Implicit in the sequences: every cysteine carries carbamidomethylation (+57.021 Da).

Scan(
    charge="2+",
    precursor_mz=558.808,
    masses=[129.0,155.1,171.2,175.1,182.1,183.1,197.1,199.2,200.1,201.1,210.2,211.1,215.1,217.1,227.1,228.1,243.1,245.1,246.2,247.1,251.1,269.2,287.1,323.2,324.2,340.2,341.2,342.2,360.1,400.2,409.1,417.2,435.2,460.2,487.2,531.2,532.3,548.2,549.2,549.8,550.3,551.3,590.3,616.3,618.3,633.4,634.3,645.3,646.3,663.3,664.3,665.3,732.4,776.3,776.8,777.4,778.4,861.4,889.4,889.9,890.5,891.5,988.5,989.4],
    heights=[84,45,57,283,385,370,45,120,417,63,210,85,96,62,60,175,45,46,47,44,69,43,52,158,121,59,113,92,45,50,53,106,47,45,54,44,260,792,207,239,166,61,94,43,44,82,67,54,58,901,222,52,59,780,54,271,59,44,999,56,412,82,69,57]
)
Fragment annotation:
| m/z | ion |
|---|---|
| 175.1 | y1 +R |
| 417.2 | y3 +LE |
| 548.2 | y4 +M |
| 663.3 | y5 +D |
| 776.3 | y6 +I |
| 889.4 | y7 +L |
| 988.5 | y8 +V |
| 228.1 | b2 +QV |
| 341.2 | b3 +L |
| 287.1 | y2-NH3 |
| 400.2 | y3-NH3 |
| 531.2 | y4-NH3 |
| 645.3 | y5-H2O |
| 646.3 | y5-NH3 |
| 210.2 | b2-H2O |
| 323.2 | b3-H2O |
| 200.1 | a2 |
| 549.8 | prec-H2O^2 |
| 549.2 | y4 M+1 |
| 664.3 | y5 M+1 |
Proposed peptide: QVLIDMLER
Chance of being right: 99%
Modifications: none | Calculated monoisotopic mass: 1115.6009 Da | Share of listed intensity explained: 58% | Cleavages seen: 7 of 8 | Taxon: Trichodesmium erythraeum | Neutral mass: 1115.601 Da

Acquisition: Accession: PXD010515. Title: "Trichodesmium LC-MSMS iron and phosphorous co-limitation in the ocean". The biological material was derived from Trichodesmium erythraeum IMS101. Experimental condition: strain: IMS101. Proteins were subjected to digestion with trypsin. The measurements were made on Orbitrap Fusion. Fragment tolerance: 0.5 m/z.